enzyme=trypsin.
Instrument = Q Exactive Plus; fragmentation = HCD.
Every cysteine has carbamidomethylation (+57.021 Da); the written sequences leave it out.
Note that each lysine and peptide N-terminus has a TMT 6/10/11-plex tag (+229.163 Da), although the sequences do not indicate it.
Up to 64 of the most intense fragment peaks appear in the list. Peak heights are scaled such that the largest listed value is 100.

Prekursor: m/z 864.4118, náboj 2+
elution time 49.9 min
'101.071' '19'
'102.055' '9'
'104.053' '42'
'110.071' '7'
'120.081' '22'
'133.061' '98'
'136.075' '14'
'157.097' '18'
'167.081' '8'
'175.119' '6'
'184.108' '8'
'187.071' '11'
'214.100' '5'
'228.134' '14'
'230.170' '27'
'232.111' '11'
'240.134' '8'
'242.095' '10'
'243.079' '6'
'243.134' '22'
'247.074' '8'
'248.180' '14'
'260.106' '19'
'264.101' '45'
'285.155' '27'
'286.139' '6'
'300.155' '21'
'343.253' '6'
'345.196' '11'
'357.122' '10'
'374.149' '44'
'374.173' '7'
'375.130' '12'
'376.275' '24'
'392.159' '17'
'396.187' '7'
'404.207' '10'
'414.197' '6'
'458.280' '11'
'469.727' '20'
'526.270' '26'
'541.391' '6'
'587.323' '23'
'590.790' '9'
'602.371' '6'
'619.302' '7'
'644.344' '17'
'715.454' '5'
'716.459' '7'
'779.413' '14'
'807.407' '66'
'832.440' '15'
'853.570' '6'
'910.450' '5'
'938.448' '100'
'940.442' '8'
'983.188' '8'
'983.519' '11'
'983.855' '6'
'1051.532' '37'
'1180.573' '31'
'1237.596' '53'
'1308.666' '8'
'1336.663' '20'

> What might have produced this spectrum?
#1 DLEGYMLEGVQMN | high

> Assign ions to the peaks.
- 101.07: immonium Q
- 102.06: immonium E
- 104.05: immonium M
- 133.06: y1
- 136.08: immonium Y
- 157.10: int. GV
- 187.07: int. EG
- 228.13: int. VQ
- 230.17: intact tag
- 232.11: int. QM-CO
- 243.13: int. LE
- 247.07: y2-NH3
- 260.11: int. QM
- 264.10: y2
- 285.16: int. GVQ
- 286.14: int. EGV
- 300.16: int. LEG
- 345.20: b1
- 374.15: y3-H2O
- 374.17: int. MLE
- 375.13: y3-NH3
- 392.16: y3
- 414.20: int. EGVQ
- 458.28: b2
- 587.32: b3
- 644.34: b4
- 779.41: a5
- 807.41: b5
- 910.45: a6
- 938.45: b6
- 1051.53: b7
- 1180.57: b8
- 1237.60: b9
- 1308.67: a10
- 1336.66: b10

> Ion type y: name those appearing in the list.
y1, y2 and y3.